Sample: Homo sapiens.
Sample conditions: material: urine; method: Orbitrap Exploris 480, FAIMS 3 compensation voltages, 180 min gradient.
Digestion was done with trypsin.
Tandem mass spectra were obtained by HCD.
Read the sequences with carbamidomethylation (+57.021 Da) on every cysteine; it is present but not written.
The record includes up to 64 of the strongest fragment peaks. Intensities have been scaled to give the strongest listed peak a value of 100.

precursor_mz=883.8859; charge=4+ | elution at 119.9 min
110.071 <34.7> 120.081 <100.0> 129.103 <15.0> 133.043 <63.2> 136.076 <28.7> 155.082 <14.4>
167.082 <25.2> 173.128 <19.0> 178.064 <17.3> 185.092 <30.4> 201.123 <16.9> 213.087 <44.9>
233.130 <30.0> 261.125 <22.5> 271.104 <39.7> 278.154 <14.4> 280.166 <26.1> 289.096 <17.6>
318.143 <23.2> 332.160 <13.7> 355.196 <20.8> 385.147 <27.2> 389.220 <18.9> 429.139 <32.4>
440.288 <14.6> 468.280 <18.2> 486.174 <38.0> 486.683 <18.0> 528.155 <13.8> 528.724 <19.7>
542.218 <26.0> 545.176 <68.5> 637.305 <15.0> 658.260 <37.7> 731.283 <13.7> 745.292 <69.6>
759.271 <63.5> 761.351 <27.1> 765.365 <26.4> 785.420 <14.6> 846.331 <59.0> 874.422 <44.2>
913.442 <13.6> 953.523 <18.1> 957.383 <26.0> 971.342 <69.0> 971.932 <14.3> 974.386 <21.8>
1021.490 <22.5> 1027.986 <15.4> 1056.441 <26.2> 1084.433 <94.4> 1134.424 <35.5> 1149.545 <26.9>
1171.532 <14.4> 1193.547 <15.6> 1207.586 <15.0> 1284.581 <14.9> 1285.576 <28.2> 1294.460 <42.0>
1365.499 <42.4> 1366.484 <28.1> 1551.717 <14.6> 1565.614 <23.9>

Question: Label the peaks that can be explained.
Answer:
ion	m/z
y2 +HD	271.104
y3 +N	385.147
y4 +C	545.176
y5 +L	658.260
y6 +S	745.292
y7 +T	846.331
y8 +Q	974.386
y9 +C	1134.424
y10 +C	1294.460
y11 +A	1365.499
y13 +SI	1565.614
b3 +MCH	429.139
b4 +I	542.218
b6 +GC	759.271
b8 +PD	971.342
b8^2+	486.174
b9 +I	1084.433
b14	1551.717
b19^2+	1027.986
y4-17	528.155
y8-17	957.383
y12-17^2+	731.283
a9	1056.441
int(GP)	155.082
int(PS-18)	167.082
int(SL-28)	173.128
int(PS)	185.092
int(SL)	201.123
int(PD)	213.087
int(PY-28)	233.130
int(PY)	261.125
int(CQ)	289.096
int(GPY)	318.143
int(PSLG)	355.196
int(PSLGL)	468.280
imm H	110.071
imm C(cam)	133.043
imm Y	136.076

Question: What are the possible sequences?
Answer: MCHIGCPDIPSLGLGPYVSIACCQTSLCNHD (99%)

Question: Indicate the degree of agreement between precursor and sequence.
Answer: The error is -0.8 ppm, given a calculated m/z of 883.8866.

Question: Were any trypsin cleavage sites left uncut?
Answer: There are none.

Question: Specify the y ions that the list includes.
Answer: y2, y3, y4, y5, y6, y7, y8, y9, y10, y11 and y13.

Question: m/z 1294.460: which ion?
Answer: The identity of the m/z 1294.460 peak is y10: the last 10 residues (CCQTSLCNHD), charge 1+.